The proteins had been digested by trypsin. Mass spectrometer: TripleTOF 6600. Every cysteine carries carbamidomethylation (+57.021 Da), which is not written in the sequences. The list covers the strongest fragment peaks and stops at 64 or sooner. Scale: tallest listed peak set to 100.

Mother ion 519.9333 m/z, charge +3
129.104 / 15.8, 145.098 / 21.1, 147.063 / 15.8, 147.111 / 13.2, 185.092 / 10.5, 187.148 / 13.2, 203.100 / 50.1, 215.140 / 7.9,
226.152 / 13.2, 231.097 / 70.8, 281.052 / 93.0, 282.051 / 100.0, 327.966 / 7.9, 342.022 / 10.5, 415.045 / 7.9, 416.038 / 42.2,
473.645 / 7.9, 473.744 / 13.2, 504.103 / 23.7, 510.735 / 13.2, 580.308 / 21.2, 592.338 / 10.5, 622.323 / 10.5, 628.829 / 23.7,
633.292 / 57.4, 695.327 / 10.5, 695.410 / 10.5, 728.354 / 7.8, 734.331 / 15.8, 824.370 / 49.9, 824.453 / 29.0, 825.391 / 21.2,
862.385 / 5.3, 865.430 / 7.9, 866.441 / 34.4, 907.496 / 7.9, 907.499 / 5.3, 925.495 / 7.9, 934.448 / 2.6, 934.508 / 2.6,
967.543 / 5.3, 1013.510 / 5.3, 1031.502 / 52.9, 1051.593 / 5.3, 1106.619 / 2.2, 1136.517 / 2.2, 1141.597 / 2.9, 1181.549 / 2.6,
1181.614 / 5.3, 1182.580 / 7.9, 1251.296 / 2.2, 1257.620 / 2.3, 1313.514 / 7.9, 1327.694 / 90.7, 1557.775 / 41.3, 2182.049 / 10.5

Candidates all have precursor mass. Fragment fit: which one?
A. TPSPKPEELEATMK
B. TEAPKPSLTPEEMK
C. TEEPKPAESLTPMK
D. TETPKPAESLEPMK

B fits best. b and y ions matched to peaks: 2 for A, 11 for B, 3 for C and 3 for D.

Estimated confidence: 0.99
Fragment matches: [(147.111, "y1 +K"), (633.292, "y5"), (734.331, "y6 +T"), (934.448, "y8 +SL"), (1031.502, "y9 +P"), (580.308, "y10^2 +K"), (628.829, "y11^2 +P"), (1327.694, "y12 +A"), (231.097, "b2 +TE"), (824.453, "b8"), (925.495, "b9 +T"), (1013.510, "y9-18"), (1141.597, "y10-18"), (907.496, "b9-18"), (203.100, "a2"), (1557.775, "precursor")]